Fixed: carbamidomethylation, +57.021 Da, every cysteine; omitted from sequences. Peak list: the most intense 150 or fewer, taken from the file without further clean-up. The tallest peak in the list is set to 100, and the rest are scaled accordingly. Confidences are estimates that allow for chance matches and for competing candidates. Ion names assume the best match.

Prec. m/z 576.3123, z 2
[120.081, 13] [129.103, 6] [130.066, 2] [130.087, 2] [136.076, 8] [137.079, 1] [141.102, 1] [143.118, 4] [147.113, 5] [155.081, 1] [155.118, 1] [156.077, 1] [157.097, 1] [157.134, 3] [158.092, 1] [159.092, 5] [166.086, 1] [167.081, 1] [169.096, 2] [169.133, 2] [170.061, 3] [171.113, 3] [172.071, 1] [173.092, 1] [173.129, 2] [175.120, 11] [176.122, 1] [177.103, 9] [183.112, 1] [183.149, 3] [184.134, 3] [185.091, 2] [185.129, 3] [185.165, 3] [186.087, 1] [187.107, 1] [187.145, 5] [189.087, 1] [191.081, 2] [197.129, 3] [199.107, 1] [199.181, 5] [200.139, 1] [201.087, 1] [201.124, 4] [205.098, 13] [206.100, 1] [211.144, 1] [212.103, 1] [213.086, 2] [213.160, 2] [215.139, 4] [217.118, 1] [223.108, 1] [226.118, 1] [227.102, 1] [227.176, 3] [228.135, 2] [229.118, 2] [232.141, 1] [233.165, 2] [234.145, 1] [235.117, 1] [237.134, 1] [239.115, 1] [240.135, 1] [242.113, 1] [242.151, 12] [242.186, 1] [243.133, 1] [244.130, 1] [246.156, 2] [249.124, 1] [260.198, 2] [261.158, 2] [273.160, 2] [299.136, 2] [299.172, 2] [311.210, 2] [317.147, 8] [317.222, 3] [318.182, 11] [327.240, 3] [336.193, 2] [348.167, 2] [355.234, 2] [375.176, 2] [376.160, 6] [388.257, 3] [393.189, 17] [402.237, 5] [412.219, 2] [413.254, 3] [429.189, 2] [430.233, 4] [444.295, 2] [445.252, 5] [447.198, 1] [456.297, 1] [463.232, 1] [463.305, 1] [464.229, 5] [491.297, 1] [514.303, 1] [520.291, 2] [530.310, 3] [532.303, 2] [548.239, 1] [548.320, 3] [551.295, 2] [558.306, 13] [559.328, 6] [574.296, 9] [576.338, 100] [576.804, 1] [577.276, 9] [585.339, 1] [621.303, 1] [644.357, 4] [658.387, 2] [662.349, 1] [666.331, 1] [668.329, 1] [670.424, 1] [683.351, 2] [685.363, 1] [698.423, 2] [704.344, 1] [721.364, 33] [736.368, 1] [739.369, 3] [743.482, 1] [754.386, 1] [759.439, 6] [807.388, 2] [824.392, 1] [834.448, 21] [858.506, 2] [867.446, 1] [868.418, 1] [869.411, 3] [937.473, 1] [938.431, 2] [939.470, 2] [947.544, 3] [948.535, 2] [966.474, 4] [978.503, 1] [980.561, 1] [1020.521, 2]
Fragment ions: 120.081 -> imm F | 158.092 -> y1-NH3 | 175.120 -> y1 | 176.122 -> y1 isotope | 177.103 -> a2 | 205.098 -> b2 | 206.100 -> b2 isotope | 246.156 -> y2 | 318.182 -> b3 | 413.254 -> b4-H2O | 445.252 -> y4 | 574.296 -> y5 | 704.344 -> y6-NH3 | 721.364 -> y6 | 834.448 -> y7 | 947.544 -> y8
Hits:
* GFLLFEQAAR	99%
Modified residues: none
Theoretical neutral mass: 1150.6135 Da
Mass error: -3.0 ppm
Bond coverage: 7 of 9
Protein: Uncharacterized protein (SRIMR7_23425, A0ABY3Z4C8)
Protein positions: 138-147
Organism: Streptomyces rimosus
Order taken from the database: G1-F2, Q7-A8

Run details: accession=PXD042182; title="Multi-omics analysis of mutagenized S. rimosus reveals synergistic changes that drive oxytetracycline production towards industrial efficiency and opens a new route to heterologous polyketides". The sample comes from Streptomyces rimosus subsp. rimosus. Multi-omics comparison of wild-type Streptomyces rimosus with a classical-mutagenesis oxytetracycline hyperproducer, and a derivative in which the oxytetracycline cluster was deleted, grown in mannitol minimal medium. Label-free proteomes were taken during the oxytetracycline production phase (24 h) in biological triplicates. The runs here are MaxQuant peak-list partitions that each contain spectra from all samples. Cleavage enzyme: trypsin. MS used: Q Exactive HF. The peak lists were processed by MaxQuant, which moves fragments of known charge to their 1+ m/z.